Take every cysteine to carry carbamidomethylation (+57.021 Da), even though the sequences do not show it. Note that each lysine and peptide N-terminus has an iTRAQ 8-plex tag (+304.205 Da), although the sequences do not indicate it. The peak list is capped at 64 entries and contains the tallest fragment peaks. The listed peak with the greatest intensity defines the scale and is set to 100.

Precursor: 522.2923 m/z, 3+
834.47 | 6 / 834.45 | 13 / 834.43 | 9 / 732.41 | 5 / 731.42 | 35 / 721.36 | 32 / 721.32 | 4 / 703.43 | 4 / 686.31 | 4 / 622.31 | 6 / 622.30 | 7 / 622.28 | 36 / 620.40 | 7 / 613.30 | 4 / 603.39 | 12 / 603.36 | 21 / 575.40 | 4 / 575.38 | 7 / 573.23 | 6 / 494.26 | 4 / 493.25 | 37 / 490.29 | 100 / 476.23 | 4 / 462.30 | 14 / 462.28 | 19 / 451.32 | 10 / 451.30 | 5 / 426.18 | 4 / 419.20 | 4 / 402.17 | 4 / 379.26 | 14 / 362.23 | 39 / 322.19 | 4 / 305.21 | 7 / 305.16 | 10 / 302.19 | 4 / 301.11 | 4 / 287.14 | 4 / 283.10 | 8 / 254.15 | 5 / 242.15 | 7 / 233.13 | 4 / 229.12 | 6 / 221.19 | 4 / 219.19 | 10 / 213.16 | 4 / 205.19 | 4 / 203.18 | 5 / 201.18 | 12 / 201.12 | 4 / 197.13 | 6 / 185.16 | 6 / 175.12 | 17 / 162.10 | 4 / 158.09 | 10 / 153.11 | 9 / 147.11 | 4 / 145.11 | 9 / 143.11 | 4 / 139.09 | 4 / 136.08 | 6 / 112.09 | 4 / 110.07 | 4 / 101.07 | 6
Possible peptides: {"GQLQLVEGNFR": 0.99}
PTMs: only the fixed ones
Precursor error: -8.0 ppm
Share of listed intensity explained: 54%
Matched peaks: {"112.09": "immonium R-NH3", "158.09": "y1-NH3", "175.12": "y1", "185.16": "int LV-CO", "213.16": "int LV", "242.15": "int QL", "283.10": "int EGN-H2O", "301.11": "int EGN", "305.16": "y2-NH3", "322.19": "y2", "362.23": "b1", "419.20": "y3-NH3", "462.30": "a2", "476.23": "y4-NH3", "490.29": "b2", "493.25": "y4", "575.38": "a3", "622.30": "y5", "721.36": "y6", "731.42": "b4", "834.45": "y7"}

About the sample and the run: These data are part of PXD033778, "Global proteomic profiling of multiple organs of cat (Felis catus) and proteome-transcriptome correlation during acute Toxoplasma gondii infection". Sample species: Felis catus. The sample: time: 7 days post-infection. Digested with trypsin. Instrument used: TripleTOF 5600.